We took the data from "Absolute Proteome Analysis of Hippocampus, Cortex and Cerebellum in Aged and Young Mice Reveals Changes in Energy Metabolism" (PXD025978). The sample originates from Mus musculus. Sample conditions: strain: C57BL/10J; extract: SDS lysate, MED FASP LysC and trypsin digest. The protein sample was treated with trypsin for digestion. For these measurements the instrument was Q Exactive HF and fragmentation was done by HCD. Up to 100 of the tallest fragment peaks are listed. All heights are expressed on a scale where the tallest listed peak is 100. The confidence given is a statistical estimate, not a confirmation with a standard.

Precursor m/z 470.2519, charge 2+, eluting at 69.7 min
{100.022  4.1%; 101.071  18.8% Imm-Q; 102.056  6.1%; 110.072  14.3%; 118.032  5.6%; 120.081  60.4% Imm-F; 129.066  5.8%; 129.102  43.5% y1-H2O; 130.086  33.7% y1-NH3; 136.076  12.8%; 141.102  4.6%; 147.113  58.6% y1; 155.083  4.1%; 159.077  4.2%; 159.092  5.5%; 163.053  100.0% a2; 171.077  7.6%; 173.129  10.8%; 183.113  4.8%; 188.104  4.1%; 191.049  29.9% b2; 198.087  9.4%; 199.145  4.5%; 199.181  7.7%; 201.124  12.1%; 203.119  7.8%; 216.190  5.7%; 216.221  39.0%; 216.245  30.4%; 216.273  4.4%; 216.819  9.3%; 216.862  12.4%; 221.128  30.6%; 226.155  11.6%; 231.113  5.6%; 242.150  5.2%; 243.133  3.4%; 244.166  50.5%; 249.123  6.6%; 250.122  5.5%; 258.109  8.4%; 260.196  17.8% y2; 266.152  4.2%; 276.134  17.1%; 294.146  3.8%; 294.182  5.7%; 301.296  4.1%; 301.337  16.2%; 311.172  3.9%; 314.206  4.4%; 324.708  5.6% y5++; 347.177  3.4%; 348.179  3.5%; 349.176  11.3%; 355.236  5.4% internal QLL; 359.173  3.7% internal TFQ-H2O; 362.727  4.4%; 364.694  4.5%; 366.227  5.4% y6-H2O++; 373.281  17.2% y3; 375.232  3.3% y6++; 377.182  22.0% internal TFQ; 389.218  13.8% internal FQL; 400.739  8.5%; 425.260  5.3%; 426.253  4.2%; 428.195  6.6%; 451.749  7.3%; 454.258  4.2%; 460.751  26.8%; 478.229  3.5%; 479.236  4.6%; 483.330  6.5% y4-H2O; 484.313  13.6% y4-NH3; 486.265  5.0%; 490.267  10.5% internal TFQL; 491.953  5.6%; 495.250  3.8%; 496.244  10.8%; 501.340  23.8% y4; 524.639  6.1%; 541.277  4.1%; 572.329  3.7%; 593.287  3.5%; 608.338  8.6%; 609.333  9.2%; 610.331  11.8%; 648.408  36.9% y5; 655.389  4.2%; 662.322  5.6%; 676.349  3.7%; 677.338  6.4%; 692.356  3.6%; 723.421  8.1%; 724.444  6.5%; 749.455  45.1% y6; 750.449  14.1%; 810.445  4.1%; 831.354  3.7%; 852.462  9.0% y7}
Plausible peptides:
#1 SCTFQLLK (prob. 99%)
Mods: none
Molecular formula: C42H70N10O12S
Precursor mass error: -0.3 ppm
Cleavages seen: 7 of 7
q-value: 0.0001
Taxon: Mus musculus
Order taken from the database: none